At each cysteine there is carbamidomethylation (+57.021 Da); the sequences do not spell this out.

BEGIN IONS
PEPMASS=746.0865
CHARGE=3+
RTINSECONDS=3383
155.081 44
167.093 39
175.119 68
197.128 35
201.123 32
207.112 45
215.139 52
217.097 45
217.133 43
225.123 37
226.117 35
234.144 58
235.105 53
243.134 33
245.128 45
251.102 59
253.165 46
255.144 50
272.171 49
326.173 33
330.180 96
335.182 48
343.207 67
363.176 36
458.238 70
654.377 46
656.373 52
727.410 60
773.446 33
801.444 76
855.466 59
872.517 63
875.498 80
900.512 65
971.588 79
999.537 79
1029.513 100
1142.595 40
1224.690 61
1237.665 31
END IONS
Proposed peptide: LRPGVMFVVPAGHPFVNIASK
Posterior probability: 90%
Calculated mass: 2235.2350 Da; Explained intensity: 37%; Observed mass: 2235.238 Da; Order not shown by the fragments: L1-M6, P10-G12, P14-A19, S20-K21
Peak identities: y8 875.498, b7 801.444, PFVN internal 458.238, b3-H2O++ 175.119, b8 900.512, a8 872.517, b12 1224.690, y2 234.144, b2-NH3 253.165, b6 654.377, PAGH internal 363.176, PAG internal 226.117, a7 773.446, y4-NH3++ 201.123, y12 1237.665

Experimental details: The digestion used trypsin. The fragments were produced by HCD.